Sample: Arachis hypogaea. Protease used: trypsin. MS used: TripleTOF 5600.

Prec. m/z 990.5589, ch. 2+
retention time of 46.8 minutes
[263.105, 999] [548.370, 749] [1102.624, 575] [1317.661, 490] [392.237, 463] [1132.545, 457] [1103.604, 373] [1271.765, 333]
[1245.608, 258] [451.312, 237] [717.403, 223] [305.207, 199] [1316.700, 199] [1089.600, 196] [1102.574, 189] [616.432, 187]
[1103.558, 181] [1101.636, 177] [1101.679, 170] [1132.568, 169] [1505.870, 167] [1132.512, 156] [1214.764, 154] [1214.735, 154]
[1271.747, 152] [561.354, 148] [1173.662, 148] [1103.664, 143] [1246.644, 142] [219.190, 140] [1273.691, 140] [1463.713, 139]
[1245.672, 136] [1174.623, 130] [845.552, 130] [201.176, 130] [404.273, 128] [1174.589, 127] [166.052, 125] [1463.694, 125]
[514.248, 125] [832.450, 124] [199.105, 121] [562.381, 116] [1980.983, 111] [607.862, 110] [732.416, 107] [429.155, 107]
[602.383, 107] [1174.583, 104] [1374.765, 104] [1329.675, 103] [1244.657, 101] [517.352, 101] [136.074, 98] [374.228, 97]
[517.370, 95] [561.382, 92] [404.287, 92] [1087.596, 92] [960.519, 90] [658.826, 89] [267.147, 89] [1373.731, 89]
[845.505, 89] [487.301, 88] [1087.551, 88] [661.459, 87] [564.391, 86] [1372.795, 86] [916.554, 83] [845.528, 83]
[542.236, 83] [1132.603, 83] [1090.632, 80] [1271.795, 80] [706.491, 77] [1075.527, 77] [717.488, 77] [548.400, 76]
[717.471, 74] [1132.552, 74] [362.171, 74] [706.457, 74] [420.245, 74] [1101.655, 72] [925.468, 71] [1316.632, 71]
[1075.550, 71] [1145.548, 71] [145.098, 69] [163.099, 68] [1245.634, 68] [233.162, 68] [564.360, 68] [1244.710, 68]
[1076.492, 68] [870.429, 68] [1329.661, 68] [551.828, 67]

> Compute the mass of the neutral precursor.
1979.103 Da; that is (m/z − 1.00728) times 2.

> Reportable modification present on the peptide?
Yes. To be listed: an iTRAQ 8-plex tag on the N-terminus and oxidation on M17.

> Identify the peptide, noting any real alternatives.
1. [iTRAQ8plex]-VLVTGAAGQIGYALVPM[Oxidation]: 99%

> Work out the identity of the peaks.
imm Y 136.074, y1+ 166.052, y2+ 263.105, y3+ 362.171, b1+ 404.287, b2+ 517.370, b3+ 616.432, b4+ 717.488, b6+ 845.528, b9+ 1101.655, b10+ 1214.735, b11+ 1271.765, b13+ 1505.870

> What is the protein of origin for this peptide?
malate dehydrogenase (Ahy_B09g097821, A0A444XPX7), residues 8 to 24 (other genes whose proteins hold it: 2).

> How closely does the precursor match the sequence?
By calculation the m/z is 990.5607, which means an error of -1.8 ppm.

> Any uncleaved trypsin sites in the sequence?
None were missed.